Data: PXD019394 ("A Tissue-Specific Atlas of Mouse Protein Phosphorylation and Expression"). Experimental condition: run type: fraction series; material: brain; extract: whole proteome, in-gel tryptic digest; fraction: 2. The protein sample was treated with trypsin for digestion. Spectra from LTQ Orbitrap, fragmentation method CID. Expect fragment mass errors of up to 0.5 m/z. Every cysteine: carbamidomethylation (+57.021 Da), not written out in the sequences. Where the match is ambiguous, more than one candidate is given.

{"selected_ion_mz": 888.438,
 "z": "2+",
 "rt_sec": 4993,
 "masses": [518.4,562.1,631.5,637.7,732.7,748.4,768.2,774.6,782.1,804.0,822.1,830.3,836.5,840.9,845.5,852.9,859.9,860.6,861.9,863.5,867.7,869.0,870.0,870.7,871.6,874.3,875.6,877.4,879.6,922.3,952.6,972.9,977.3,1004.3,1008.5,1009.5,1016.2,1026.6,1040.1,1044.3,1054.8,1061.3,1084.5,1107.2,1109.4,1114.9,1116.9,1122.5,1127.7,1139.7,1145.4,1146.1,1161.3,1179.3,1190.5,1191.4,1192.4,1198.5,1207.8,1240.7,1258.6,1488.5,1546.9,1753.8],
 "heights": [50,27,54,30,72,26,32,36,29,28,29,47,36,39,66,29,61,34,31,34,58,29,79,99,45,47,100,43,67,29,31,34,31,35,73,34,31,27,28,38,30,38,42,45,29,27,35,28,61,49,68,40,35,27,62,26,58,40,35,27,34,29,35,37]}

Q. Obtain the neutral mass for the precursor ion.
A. Applying (m/z − 1.00728) × 2 yields 1774.861 Da.

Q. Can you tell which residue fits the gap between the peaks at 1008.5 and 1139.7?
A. Subtraction gives 131.2, which matches the residue mass of methionine (M) (131.0).

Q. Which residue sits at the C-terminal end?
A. Arginine, R.

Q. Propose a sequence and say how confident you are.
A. {"TQFEMMYLTLTELR": 0.99}

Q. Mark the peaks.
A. y4 518.4, y5 631.5, y6 732.7, b6 768.2, y7 845.5, prec-H2O++ 879.6, y8 1008.5, y8 iso1 1009.5, b8-H2O 1026.6, b8 1044.3, y9-NH3 1122.5, y9 1139.7, b9 1145.4, b10-H2O 1240.7, b10 1258.6, b12 1488.5, y12 1546.9

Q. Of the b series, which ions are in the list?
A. b6, b8, b9, b10 and b12.

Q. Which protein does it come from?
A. Huntingtin (Htt, P42859), residues 2692 to 2705.

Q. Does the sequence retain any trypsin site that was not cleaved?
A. No, none.